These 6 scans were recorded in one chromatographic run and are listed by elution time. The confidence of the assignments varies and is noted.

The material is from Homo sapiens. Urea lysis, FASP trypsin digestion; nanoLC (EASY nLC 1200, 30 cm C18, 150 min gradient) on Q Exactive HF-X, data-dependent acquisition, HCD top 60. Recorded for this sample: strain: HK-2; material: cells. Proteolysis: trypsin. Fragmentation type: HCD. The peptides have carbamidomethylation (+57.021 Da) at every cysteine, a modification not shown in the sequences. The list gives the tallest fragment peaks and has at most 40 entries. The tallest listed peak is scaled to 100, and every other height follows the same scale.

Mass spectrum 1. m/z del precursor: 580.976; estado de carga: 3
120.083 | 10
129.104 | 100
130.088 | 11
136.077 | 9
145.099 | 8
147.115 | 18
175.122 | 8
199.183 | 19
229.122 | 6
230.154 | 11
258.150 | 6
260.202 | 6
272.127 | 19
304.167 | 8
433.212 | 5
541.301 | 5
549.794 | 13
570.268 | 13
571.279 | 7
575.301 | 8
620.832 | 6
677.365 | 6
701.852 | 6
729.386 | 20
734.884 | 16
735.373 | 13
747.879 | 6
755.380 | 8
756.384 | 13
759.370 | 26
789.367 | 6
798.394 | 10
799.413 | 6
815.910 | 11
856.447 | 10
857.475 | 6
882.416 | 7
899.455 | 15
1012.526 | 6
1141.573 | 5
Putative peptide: TKDGVVEITGK(carb)HEER
Match confidence: 85%
Mods: carbamylation on K11
Calculated monoisotopic mass: 1739.8802 Da
Share of listed intensity explained: 34%
Organism: Homo sapiens
Neutral mass: 1739.906 Da
Explained peaks: y1 at 175.122 | y2 at 304.167 | y3 at 433.212 | y4 at 570.268 | y6 at 798.394 | y7 at 899.455 | y8 at 1012.526 | y9 at 1141.573 | y9 2+ at 571.279 | y10 2+ at 620.832 | y13 2+ at 756.384 | b2 at 230.154 | b7 at 729.386 | y7-NH3 at 882.416 | y13-NH3 2+ at 747.879 | prec-NH3 3+ at 575.301 | int(DGV) at 272.127

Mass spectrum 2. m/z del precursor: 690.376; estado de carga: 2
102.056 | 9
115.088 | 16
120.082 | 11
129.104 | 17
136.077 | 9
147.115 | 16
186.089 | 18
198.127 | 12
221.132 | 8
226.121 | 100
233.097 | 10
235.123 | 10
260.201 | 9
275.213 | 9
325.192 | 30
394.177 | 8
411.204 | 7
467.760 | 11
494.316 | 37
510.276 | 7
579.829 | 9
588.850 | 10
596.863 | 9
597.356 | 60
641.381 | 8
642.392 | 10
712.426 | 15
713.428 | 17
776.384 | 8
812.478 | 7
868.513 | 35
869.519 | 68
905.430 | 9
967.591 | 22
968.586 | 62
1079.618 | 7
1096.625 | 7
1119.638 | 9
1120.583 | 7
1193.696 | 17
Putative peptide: EMENEFVLIKK
Match confidence: 50%
Neutral mass: 1378.737 Da
Explained peaks: y1 at 147.115 | y2 at 275.213 | y9 at 1119.638 | y1-H2O at 129.104 | a1 at 102.056 | a2 at 233.097 | imm. F at 120.082

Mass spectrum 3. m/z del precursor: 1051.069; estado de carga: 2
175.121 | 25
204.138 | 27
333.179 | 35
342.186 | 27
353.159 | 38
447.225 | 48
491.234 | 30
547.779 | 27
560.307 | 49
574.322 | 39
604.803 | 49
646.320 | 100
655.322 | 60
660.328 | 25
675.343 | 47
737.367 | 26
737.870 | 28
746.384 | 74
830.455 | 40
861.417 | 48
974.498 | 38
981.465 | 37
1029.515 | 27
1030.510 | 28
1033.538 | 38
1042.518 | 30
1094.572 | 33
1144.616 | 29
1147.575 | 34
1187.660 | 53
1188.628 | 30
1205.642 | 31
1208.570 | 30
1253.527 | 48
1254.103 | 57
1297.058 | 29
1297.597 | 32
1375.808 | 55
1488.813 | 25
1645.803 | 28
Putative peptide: no confident match
Neutral mass: 2100.123 Da

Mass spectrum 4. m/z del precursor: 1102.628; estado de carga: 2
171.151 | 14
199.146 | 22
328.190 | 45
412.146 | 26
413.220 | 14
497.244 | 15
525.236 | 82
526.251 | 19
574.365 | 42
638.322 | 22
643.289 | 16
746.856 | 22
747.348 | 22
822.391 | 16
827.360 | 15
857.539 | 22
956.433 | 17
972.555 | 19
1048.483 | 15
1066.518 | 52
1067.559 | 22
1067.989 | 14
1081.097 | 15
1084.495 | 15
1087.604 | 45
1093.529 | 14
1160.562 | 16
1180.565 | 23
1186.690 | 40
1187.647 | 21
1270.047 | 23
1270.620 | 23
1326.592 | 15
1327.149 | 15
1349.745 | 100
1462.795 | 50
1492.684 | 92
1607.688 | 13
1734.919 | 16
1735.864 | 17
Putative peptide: no confident match
Neutral mass: 2203.241 Da

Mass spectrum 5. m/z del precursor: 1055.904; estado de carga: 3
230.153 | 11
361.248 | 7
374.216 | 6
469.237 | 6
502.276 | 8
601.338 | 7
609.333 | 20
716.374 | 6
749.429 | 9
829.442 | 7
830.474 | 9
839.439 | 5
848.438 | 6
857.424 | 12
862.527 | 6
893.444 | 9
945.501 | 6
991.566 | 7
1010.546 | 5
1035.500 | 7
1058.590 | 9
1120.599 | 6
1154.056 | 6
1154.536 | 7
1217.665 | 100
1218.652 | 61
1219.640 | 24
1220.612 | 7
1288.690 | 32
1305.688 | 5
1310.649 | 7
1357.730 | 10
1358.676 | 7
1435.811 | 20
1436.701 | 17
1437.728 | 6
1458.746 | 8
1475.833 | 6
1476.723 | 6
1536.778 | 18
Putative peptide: unassigned
Neutral mass: 3164.690 Da

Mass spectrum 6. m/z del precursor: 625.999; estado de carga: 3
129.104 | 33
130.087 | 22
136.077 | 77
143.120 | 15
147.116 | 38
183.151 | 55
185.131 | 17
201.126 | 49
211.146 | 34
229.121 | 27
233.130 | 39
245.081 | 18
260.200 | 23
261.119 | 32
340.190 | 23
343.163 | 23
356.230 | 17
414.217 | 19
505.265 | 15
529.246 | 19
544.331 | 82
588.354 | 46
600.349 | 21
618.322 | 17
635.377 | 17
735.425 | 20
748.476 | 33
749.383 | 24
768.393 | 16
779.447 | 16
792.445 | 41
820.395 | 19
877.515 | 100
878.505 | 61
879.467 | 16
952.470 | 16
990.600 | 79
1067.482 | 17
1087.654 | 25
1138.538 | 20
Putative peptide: AIK(carb)MLVLDEADEMLNK
Match confidence: 35%
Neutral mass: 1874.975 Da
Explained peaks: y7 at 820.395 | b2 at 185.131 | b3 at 356.230 | b5 at 600.349 | y1-H2O at 129.104 | y1-NH3 at 130.087